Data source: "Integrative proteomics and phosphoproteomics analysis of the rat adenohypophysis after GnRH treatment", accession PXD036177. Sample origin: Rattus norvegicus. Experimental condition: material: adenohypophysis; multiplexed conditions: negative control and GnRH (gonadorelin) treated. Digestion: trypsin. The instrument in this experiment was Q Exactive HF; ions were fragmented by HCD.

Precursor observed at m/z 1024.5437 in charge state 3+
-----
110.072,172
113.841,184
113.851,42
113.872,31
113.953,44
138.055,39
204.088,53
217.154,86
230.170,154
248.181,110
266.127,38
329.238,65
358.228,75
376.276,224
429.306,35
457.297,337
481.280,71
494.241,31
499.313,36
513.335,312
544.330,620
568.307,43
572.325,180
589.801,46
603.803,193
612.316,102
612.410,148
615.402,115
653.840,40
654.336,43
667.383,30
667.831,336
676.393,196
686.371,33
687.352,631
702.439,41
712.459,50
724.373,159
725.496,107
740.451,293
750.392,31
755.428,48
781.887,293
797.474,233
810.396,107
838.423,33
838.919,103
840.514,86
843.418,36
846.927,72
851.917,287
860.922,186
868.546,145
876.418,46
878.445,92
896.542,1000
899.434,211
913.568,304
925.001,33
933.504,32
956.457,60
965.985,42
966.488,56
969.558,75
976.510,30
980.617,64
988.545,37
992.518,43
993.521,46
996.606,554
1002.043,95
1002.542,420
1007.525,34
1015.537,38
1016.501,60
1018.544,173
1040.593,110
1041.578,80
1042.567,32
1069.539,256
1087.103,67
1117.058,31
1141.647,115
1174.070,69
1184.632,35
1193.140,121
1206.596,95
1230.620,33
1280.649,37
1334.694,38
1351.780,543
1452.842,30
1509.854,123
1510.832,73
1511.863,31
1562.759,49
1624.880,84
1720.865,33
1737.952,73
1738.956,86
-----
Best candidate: [+229.1629]-VQDDPDGLHQLDGTPLTAEDIVHK[+229.1629] (99%)
Modifications: a TMT 6/10/11-plex tag on the N-terminus and a TMT 6/10/11-plex tag on K24
Formula: C128[13C]8H217N33[15N]2O45
Calculated monoisotopic mass: 3070.5977 Da
Error: +3.8 ppm
Share of listed intensity explained: 59%
Bonds covered: 21 of 23
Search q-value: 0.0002
Taxon: Rattus norvegicus
Order taken from the database: P5-D6, P15-L16
Fragment matches: 376.276 [y_1+]; 513.335 [y_2+]; 612.410 [y_3+]; 725.496 [y_4+]; 840.514 [y_5+]; 969.558 [y_6+]; 1040.593 [y_7+]; 1141.647 [y_8+]; 1351.780 [y_10+]; 676.393 [y_10++]; 1452.842 [y_11+]; 1509.854 [y_12+]; 755.428 [y_12++]; 1624.880 [y_13+]; 1737.952 [y_14+]; 933.504 [y_15++]; 1002.043 [y_16++]; 1087.103 [y_18++]; 1193.140 [y_20++]; 329.238 [b_1+]; 457.297 [b_2+]; 572.325 [b_3+]; 687.352 [b_4+]; 899.434 [b_6+]; 956.457 [b_7+]; 1069.539 [b_8+]; 1206.596 [b_9+]; 603.803 [b_9++]; 667.831 [b_10++]; 724.373 [b_11++]; 1562.759 [b_12+]; 781.887 [b_12++]; 810.396 [b_13++]; 860.922 [b_14++]; 965.985 [b_16++]; 1174.070 [b_20++]; 1230.620 [b_21++]; 667.383 [y_10-H2O++]; 925.001 [y_15-NH3++]; 993.521 [y_16-NH3++]; 1184.632 [y_20-NH3++]; 851.917 [b_14-H2O++]; 429.306 [a_2+]; 544.330 [a_3+]; 1018.544 [prec-H2O+++]; 266.127 [internal HQ]; 110.072 [imm H]; 230.170 [whole tag]; 966.488 [b_16++ iso1]; 1738.956 [y_14+ iso1]